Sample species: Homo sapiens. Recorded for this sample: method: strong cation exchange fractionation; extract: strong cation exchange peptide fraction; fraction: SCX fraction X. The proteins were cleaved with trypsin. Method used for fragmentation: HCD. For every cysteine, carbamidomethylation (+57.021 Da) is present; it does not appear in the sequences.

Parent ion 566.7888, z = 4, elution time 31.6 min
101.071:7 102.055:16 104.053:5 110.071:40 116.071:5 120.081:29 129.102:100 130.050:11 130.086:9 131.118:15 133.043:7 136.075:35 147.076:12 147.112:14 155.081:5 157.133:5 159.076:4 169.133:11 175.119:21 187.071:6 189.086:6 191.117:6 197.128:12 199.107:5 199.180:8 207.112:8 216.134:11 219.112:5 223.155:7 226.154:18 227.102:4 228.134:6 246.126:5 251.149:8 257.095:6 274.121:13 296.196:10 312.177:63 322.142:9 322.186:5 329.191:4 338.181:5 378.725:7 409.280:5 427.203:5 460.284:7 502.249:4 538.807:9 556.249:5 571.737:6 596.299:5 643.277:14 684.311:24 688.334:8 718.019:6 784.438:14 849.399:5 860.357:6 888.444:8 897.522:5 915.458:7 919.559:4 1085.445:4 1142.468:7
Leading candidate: ICSKPVVLPKGPESESEDHR
Estimated probability: 0.99
Next best: none close
Modified residues: only the fixed ones
Chemical formula: C96H158N28O33S
Theoretical neutral mass: 2263.1267 Da
Mass error: -0.3 ppm
Cleavages seen: 11 of 19
Assigned peaks:
| m/z | ion |
|---|---|
| 175.119 | y_1 |
| 312.177 | y_2 |
| 427.203 | y_3 |
| 556.249 | y_4 |
| 643.277 | y_5 |
| 322.142 | y_5++ |
| 1085.445 | y_9 |
| 1142.468 | y_10 |
| 571.737 | y_10++ |
| 684.311 | y_12++ |
| 888.444 | y_16++ |
| 274.121 | b_2 |
| 784.438 | b_7 |
| 897.522 | b_8 |
| 246.126 | a_2 |
| 296.196 | int. PVV |
| 409.280 | int. PVVL |
| 596.299 | int. PKGPES |
| 102.055 | imm E |
| 110.071 | imm H |
| 133.043 | imm C(cam) |